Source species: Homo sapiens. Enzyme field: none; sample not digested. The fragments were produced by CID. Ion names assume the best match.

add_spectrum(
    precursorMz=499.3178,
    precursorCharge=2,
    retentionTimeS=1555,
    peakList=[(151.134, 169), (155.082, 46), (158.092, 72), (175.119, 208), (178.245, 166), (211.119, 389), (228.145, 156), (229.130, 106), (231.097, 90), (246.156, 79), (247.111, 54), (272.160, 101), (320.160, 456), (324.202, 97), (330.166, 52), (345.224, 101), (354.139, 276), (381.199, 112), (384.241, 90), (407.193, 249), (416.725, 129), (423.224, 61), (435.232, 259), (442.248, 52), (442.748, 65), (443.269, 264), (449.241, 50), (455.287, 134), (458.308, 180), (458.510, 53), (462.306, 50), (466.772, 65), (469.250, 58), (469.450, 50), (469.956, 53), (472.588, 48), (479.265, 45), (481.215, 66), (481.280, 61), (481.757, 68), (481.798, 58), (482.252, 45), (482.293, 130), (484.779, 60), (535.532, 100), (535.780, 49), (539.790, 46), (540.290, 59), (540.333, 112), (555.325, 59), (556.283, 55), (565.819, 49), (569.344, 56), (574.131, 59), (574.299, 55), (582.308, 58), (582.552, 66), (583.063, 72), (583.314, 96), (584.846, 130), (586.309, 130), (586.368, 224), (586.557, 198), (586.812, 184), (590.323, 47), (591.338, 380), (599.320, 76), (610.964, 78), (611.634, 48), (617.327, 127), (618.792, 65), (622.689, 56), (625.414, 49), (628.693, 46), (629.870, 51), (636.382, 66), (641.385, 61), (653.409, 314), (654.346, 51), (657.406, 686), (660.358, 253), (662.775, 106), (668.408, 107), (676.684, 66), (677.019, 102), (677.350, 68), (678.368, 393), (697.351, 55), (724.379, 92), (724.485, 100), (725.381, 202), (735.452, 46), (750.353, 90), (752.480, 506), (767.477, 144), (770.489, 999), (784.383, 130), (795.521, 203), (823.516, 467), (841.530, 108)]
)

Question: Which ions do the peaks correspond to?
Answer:
175.119,y1 +R
246.156,y2 +A
345.224,y3 +V
458.308,y4 +L
586.368,y5 +Q
657.406,y6 +A
770.489,y7 +I
228.145,b2 +AR
653.409,b6
752.480,b7 +V
823.516,b8 +A
158.092,y1-17
229.130,y2-17
569.344,y5-17
455.287,y8-17^2
211.119,b2-17
324.202,b3-17
636.382,b6-17
735.452,b7-17
625.414,a6
724.485,a7
795.521,a8

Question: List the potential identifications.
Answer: ARIAQLVAR
Est. probability: 99%
Probable co-eluting peptide: SRHPLSPGF, 2+, precursor 499.26. Ions: y3 320.160, b3 381.199, y4 407.193, b5 591.338, y6 617.327, b6 678.368